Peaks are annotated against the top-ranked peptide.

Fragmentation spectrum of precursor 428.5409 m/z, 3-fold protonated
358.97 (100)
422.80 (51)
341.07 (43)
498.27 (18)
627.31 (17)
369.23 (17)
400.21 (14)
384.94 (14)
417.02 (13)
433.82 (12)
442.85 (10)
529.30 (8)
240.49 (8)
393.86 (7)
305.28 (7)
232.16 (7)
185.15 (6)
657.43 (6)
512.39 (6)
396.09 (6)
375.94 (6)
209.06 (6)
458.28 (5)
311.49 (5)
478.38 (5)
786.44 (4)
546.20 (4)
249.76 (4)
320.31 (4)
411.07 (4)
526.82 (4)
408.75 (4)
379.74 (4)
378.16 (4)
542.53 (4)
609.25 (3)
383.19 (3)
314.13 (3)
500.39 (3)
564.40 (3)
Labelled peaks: 232.16 y2, 369.23 y3, 185.15 y3++, 498.27 y4, 249.76 y4++, 627.31 y5, 314.13 y5++, 378.16 y6++, 442.85 y7++, 500.39 y8++, 400.21 b3, 529.30 b4, 657.43 b5, 786.44 b6, 393.86 b6++, 458.28 b7++, 526.82 b8++, 433.82 y7-H2O++, 383.19 b3-NH3, 384.94 b6-H2O++, 422.80 prec-H2O+++
Candidates, best first:
* QRDEKEEHGR [99%]
PTMs: none | Molecular formula: C50H82N20O20 | Calculated monoisotopic mass: 1282.6014 Da | Precursor error: -0.4 ppm | Matched intensity: 48% | Cleavages seen: 7 of 9 | Measured neutral mass: 1282.601 Da | Order not shown by the fragments: Q1-R2, G9-R10

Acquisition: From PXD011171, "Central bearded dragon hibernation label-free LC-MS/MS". Organism(s): Pogona vitticeps. Cleavage enzyme: trypsin. Mass spectrometer used: Orbitrap Fusion Lumos. Fragments were measured at unit resolution, so match them within 0.5 m/z.